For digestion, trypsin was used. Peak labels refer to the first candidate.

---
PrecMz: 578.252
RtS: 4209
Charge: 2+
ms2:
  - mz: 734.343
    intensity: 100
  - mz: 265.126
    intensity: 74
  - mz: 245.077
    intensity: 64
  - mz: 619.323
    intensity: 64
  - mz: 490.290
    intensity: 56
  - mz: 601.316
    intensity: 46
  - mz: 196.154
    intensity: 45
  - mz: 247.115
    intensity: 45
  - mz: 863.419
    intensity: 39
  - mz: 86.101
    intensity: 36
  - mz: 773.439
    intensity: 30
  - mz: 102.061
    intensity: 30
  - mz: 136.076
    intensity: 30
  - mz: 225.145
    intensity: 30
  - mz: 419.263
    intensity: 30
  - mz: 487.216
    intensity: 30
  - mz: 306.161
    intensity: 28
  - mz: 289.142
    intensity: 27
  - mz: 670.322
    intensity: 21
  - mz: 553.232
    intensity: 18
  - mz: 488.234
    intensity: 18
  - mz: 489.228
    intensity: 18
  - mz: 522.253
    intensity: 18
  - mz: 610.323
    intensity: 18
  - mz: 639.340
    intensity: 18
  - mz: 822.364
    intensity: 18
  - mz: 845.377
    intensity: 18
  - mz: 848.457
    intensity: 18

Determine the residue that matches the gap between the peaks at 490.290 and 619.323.
gap=129.033; residue=glutamate (E); residue mass=129.043

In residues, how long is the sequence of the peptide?
Residues: 9.

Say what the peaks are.
306.161 [y2]; 490.290 [y4]; 619.323 [y5]; 734.343 [y6]; 601.316 [y5-H2O]; 845.377 [y7-H2O]; 136.076 [immonium Y]

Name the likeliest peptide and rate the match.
{"EYEDEAIMR": "99%"}